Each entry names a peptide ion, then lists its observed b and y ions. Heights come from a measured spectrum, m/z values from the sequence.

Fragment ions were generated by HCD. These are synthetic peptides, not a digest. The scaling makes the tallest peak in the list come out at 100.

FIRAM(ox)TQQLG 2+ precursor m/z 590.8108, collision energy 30
[
  [189.123:42] y2
  [261.160:10] b2
  [317.182:12] y3
  [368.694:11] b6^2
  [417.261:14] b3
  [432.723:59] b7^2
  [445.241:4] y4
  [496.753:79] b8^2
  [553.295:18] b9^2
  [635.333:26] b5
  [736.381:20] b6
  [864.440:66] b7
  [920.462:8] y8
  [992.498:100] b8
]

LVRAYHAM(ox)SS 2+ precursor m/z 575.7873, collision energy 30
[
  [193.082:4] y2
  [340.117:20] y3
  [369.261:4] b3
  [370.714:41] b6^2
  [406.232:71] b7^2
  [411.154:8] y4
  [440.298:4] b4
  [479.750:100] b8^2
  [523.266:25] b9^2
  [548.213:9] y5
  [603.361:17] b5
  [711.277:3] y6
  [740.420:44] b6
  [782.314:3] y7
  [811.457:30] b7
  [938.415:3] y8
]

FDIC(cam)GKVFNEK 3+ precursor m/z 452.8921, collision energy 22
[
  [147.113:2] y1
  [263.103:15] b2
  [376.187:1] b3
  [411.229:3] y7^2
  [491.245:21] y8^2
  [537.267:4] y4
  [547.787:74] y9^2
  [605.300:100] y10^2
  [636.335:4] y5
  [821.452:4] y7
  [981.482:2] y8
]

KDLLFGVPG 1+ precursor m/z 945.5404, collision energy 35
[
  [173.092:32] y2
  [244.129:71] b2
  [272.160:3] y3
  [357.213:55] b3
  [470.297:36] b4
  [617.366:29] b5
  [674.387:35] b6
  [773.456:100] b7
  [870.508:2] b8
]

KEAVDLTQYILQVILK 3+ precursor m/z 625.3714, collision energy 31
[
  [147.113:13] y1
  [258.145:3] b2
  [260.197:17] y2
  [329.182:2] b3
  [357.250:3] y6^2
  [373.281:15] y3
  [379.208:9] b7^2
  [413.792:3] y7^2
  [428.250:8] b4
  [472.349:13] y4
  [524.769:3] b9^2
  [543.277:31] b5
  [581.311:3] b10^2
  [600.408:27] y5
  [656.361:39] b6
  [713.492:100] y6
  [757.409:15] b7
  [826.576:55] y7
  [885.468:52] b8
  [989.639:54] y8
  [1048.531:34] b9
  [1117.698:7] y9
  [1161.615:3] b10
]

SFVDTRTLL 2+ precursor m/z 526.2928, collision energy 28
[
  [132.102:7] y1
  [235.108:70] b2
  [245.186:2] y2
  [334.176:6] b3
  [404.203:3] b7^2
  [409.243:5] y7^2
  [449.203:1] b4
  [482.777:2] y8^2
  [502.335:4] y4
  [603.382:44] y5
  [706.352:3] b6
  [718.409:78] y6
  [807.400:8] b7
  [817.478:100] y7
  [920.484:7] b8
]